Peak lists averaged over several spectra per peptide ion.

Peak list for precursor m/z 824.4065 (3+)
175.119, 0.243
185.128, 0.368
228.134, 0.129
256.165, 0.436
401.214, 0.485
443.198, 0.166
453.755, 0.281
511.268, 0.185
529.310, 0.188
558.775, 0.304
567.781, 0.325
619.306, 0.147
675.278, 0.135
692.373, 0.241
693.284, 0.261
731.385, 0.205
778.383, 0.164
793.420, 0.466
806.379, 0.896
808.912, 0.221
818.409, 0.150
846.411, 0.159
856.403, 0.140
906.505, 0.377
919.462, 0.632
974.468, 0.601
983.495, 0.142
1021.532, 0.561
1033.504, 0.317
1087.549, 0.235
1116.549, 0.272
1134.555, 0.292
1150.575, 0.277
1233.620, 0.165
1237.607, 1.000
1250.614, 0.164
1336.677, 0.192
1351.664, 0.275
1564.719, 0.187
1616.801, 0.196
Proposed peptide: RGNDYSILN[Deamidated]TVSEN[Deamidated]LTYKPER (high, 99%)
Elemental formula: C106H167N29O39 | Theoretical neutral mass: 2470.1976 Da | Share of listed intensity explained: 56% | Bonds covered: 13 of 20 | Protein: Argininosuccinate synthase (argG, P0A6E4) | Location: 366-386 | Species: Escherichia coli
Ions assigned: 1237.607 = y10 | 806.379 = b7 | 919.462 = b8 | 1021.532 = y8 | 401.214 = y3 | 793.420 = y6 | 906.505 = y7 | 453.755 = y7^2+ | 1150.575 = y9 | 175.119 = y1 | 692.373 = y5 | 1336.677 = y11 | 529.310 = y4 | 511.268 = y8^2+ | 443.198 = b4 | 778.383 = a7 | 818.409 = prec-H2O^3+ | 619.306 = y10^2+ | 675.278 = b6-H2O

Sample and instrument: Species of origin: Escherichia coli. Fragmentation = HCD.